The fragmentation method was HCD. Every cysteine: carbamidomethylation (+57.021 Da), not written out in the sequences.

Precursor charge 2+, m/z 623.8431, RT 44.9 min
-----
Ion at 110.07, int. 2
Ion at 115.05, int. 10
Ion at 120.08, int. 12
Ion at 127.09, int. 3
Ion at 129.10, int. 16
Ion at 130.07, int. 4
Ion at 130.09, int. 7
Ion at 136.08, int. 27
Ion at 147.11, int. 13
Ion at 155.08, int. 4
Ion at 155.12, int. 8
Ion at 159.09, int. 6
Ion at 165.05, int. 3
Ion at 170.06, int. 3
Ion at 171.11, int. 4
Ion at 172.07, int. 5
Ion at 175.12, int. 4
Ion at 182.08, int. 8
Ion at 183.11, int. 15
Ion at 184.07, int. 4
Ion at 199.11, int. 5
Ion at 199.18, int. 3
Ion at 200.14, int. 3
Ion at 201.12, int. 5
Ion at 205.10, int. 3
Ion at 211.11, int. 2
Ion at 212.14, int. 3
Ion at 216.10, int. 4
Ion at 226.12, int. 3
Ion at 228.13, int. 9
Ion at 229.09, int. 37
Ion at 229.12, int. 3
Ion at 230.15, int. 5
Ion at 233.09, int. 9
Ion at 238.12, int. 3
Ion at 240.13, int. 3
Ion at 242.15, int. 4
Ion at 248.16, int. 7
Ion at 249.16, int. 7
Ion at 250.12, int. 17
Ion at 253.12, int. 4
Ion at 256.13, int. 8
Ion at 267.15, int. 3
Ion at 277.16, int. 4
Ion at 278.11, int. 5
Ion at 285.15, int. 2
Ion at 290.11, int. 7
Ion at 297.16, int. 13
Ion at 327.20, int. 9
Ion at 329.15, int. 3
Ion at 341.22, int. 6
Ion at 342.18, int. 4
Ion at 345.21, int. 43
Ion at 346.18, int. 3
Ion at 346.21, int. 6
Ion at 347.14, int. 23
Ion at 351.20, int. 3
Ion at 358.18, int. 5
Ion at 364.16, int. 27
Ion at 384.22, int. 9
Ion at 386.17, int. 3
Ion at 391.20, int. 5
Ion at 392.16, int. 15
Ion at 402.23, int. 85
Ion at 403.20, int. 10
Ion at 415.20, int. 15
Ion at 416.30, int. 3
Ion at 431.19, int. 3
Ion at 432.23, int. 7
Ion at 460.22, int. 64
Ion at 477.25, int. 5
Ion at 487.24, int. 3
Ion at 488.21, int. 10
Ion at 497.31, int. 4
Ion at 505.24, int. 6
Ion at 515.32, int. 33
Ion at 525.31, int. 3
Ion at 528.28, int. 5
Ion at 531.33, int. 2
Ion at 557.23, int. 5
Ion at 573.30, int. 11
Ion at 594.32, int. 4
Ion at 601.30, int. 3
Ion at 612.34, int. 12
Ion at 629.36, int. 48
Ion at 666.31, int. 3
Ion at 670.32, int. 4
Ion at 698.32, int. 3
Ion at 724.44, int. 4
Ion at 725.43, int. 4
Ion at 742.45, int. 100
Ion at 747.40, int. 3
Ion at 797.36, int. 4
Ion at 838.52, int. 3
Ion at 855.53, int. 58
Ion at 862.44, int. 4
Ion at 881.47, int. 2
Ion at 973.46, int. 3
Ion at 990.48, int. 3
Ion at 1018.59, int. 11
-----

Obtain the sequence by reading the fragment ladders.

In neutral form, the 2+ precursor at m/z 623.8431 has a mass of 1245.672 Da.

The y series is read from the C-terminus and starts from water plus a proton (19.018):
y1 147.11: +128.09 = K
y2 248.16: +101.05 = T
y3 345.21: +97.05 = P
y4 402.23: +57.02 = G
y5 515.32: +113.09 = L/I
y6 629.36: +114.04 = N
y7 742.45: +113.09 = L/I
y8 855.53: +113.08 = L/I
y9 1018.59: +163.06 = Y
Remainder from the last y ion to MH+: 228.09 = possibly M + P, or N + N (order not shown)

Starting from a proton (1.007), the b series reads from the N-terminus:
b? 115.05: +114.04 = perhaps N, or G + G
b? 229.09: +114.04 = N
b? 392.16: +163.07 = Y
b? 505.24: +113.08 = L/I

What the steps support is [114.04 Da]NYLLNLGPTK; they leave the rest open. Mass does not tell L from I, so L stands for either.

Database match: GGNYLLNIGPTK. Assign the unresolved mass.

Gap 114.04 -> GG (114.043)
Its calculated mass is 1245.672 Da, and the precursor gives 1245.672.

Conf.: firm
Fragment matches:
  115.05 b2
  127.09 GP-CO internal
  129.10 y1-H2O
  130.09 y1-NH3
  136.08 immonium Y
  147.11 y1
  155.08 GP internal
  171.11 IG internal
  172.07 GN internal
  199.11 PT internal
  200.14 LN-CO internal
  228.13 LN internal
  229.09 b3
  230.15 y2-H2O
  238.12 GPT-H2O internal
  248.16 y2
  249.16 YL-CO internal
  250.12 NY-CO internal
  256.13 GPT internal
  277.16 YL internal
  278.11 NY internal
  285.15 NIG internal
  327.20 y3-H2O
  341.22 LLN internal
  345.21 y3
  364.16 a4
  384.22 y4-H2O
  391.20 NYL internal
  392.16 b4
  402.23 y4
  477.25 a5
  488.21 b5-NH3
  497.31 y5-H2O
  505.24 b5
  515.32 y5
  601.30 b6-NH3
  612.34 y6-NH3
  629.36 y6
  724.44 y7-H2O
  725.43 y7-NH3
  742.45 y7
  855.53 y8
  1018.59 y9